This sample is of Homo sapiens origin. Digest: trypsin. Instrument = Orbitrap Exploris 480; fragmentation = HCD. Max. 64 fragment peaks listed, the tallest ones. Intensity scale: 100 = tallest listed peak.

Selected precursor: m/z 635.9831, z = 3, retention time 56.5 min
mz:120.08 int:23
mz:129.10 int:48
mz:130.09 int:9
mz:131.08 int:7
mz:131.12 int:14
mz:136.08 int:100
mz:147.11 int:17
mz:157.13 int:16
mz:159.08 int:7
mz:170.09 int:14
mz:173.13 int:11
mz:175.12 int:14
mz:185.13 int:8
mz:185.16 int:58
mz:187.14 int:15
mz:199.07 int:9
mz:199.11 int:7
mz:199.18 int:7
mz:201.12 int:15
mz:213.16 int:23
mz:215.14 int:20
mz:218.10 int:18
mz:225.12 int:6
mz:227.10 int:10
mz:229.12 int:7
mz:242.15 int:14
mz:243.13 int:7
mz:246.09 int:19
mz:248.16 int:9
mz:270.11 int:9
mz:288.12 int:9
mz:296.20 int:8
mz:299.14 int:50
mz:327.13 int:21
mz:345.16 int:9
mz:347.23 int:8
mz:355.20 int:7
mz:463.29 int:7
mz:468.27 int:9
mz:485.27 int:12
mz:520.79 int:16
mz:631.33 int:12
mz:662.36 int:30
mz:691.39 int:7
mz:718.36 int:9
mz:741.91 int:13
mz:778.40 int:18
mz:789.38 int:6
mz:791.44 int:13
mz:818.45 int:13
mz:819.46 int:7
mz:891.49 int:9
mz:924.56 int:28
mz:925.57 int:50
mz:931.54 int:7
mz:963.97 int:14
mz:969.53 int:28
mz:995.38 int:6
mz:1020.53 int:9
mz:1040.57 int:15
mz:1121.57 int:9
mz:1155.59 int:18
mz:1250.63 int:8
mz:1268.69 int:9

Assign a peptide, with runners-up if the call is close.
1. IQSPTEETEIFYHRGV [0.99]

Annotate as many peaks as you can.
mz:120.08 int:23 imm F
mz:129.10 int:48 none
mz:130.09 int:9 none
mz:131.08 int:7 none
mz:131.12 int:14 none
mz:136.08 int:100 imm Y
mz:147.11 int:17 none
mz:157.13 int:16 none
mz:159.08 int:7 none
mz:170.09 int:14 none
mz:173.13 int:11 none
mz:175.12 int:14 none
mz:185.13 int:8 none
mz:185.16 int:58 none
mz:187.14 int:15 none
mz:199.07 int:9 none
mz:199.11 int:7 none
mz:199.18 int:7 none
mz:201.12 int:15 none
mz:213.16 int:23 none
mz:215.14 int:20 none
mz:218.10 int:18 none
mz:225.12 int:6 b2-NH3
mz:227.10 int:10 none
mz:229.12 int:7 none
mz:242.15 int:14 b2
mz:243.13 int:7 none
mz:246.09 int:19 none
mz:248.16 int:9 none
mz:270.11 int:9 none
mz:288.12 int:9 none
mz:296.20 int:8 none
mz:299.14 int:50 none
mz:327.13 int:21 none
mz:345.16 int:9 none
mz:347.23 int:8 none
mz:355.20 int:7 none
mz:463.29 int:7 none
mz:468.27 int:9 y4
mz:485.27 int:12 none
mz:520.79 int:16 none
mz:631.33 int:12 y5
mz:662.36 int:30 none
mz:691.39 int:7 none
mz:718.36 int:9 none
mz:741.91 int:13 none
mz:778.40 int:18 y6
mz:789.38 int:6 y13++
mz:791.44 int:13 none
mz:818.45 int:13 none
mz:819.46 int:7 none
mz:891.49 int:9 y7
mz:924.56 int:28 none
mz:925.57 int:50 none
mz:931.54 int:7 none
mz:963.97 int:14 none
mz:969.53 int:28 none
mz:995.38 int:6 none
mz:1020.53 int:9 y8
mz:1040.57 int:15 none
mz:1121.57 int:9 y9
mz:1155.59 int:18 none
mz:1250.63 int:8 y10
mz:1268.69 int:9 none

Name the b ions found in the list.
b2.

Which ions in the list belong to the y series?
y4, y5, y6, y7, y8, y9, y10 and y13.

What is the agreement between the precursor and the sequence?
By calculation the m/z is 635.9829, which means an error of +0.3 ppm.